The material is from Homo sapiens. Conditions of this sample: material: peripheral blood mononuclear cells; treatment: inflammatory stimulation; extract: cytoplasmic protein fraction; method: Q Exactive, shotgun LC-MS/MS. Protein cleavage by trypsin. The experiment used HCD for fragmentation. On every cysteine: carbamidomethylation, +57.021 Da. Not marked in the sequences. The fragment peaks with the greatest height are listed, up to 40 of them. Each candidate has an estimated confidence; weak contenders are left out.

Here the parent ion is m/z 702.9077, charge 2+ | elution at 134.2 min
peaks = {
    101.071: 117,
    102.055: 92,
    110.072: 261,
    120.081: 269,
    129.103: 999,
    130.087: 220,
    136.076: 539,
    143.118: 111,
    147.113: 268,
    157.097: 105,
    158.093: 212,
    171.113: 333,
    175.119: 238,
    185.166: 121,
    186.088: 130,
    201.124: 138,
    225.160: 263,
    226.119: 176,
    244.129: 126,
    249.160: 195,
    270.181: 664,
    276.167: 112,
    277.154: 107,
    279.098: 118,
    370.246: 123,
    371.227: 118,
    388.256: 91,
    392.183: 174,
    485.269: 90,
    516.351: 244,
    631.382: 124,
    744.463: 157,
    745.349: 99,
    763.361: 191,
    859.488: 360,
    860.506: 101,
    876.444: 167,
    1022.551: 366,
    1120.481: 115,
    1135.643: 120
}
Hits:
#1 LGVLYDLDKQIK [0.99]
Modified residues: none | Formula: C65H109N15O19 | Calculated mass: 1403.8024 Da | Error: -1.1 ppm | Share of listed intensity explained: 69% | Bonds covered: 9 of 11 | From protein: Rho family-interacting cell polarization regulator 2 (RIPOR2, Q9Y4F9) | Residues: 112-123 | Measured neutral mass: 1403.801 Da | Order taken from the database: L1-G2, Q10-I11
Annotation: {"101.071": "imm Q", "129.103": "y1-H2O", "130.087": "y1-NH3", "136.076": "imm Y", "143.118": "a2", "147.113": "y1", "157.097": "internal GV", "171.113": "b2", "244.129": "internal DK", "249.160": "internal LY-CO", "270.181": "b3", "277.154": "internal LY", "279.098": "internal YD", "370.246": "y3-H2O", "371.227": "y3-NH3", "388.256": "y3", "392.183": "internal LYD", "485.269": "internal LDKQ", "516.351": "y4", "631.382": "y5", "744.463": "y6", "859.488": "y7", "1022.551": "y8", "1135.643": "y9"}